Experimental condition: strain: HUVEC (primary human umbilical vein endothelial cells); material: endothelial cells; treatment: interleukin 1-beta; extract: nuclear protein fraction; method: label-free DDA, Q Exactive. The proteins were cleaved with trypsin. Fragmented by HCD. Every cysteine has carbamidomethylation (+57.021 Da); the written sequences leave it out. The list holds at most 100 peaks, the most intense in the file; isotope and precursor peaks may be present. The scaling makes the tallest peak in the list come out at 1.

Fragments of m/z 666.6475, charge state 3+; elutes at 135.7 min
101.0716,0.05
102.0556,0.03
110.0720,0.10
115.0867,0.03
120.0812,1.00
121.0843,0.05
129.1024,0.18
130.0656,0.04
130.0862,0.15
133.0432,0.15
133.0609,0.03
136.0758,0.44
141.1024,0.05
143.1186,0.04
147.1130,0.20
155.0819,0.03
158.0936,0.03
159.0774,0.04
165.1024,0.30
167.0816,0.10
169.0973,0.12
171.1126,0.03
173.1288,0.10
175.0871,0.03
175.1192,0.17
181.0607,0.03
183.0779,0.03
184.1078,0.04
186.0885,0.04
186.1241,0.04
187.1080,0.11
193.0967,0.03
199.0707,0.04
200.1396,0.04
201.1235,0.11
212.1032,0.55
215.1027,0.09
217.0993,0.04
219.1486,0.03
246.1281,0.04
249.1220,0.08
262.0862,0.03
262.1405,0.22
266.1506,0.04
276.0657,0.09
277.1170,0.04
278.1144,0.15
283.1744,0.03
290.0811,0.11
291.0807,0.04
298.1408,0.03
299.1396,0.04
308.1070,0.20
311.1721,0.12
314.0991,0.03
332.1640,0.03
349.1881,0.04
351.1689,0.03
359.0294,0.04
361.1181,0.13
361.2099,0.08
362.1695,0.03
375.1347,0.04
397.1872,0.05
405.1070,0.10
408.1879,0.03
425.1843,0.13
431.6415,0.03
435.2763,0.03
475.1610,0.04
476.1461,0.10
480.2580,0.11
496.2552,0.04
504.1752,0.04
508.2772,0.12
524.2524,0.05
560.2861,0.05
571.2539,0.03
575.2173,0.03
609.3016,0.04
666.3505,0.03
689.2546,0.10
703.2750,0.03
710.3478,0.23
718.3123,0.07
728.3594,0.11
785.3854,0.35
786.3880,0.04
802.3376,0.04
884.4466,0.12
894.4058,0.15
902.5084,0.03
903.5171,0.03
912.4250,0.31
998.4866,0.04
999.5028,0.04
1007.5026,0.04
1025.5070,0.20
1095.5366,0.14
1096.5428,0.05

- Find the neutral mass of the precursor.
  1996.921 Da, i.e. (m/z − 1.00728) × 3.

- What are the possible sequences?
  VDCEANLTPNVGGYFVDK
Estimated confidence: near certain
Also possible: none found

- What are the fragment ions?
  immonium E = 102.06, immonium F = 120.08, immonium F isotope = 121.08, y1-H2O = 129.10, y1-NH3 = 130.09, immonium C(cam) = 133.04, immonium Y = 136.08, y1 = 147.11, a2 = 187.11, b2 = 215.10, y4-NH3++ = 246.13, y2 = 262.14, int GGY = 278.11, int PNV = 311.17, int CEA = 361.12, y3 = 361.21, int FVD = 362.17, b3 = 375.13, int DCE = 405.11, int GGYF = 425.18, int CEAN = 475.16, int DCEA = 476.15, b4 = 504.18, y4 = 508.28, b5 = 575.22, b6 = 689.25, y6-H2O = 710.35, y6 = 728.36, y7 = 785.39, y7 isotope = 786.39, b7 = 802.34, y8 = 884.45, y9 = 998.49, y10 = 1095.54, y10 isotope = 1096.54

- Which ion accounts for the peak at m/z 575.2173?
  Ion b5 is the peak at m/z 575.2173: the first 5 residues (VDCEA), charge 1+.

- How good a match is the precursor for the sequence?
  The deviation from the calculated m/z of 666.6473 is +0.3 ppm.

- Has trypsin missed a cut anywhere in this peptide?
  No.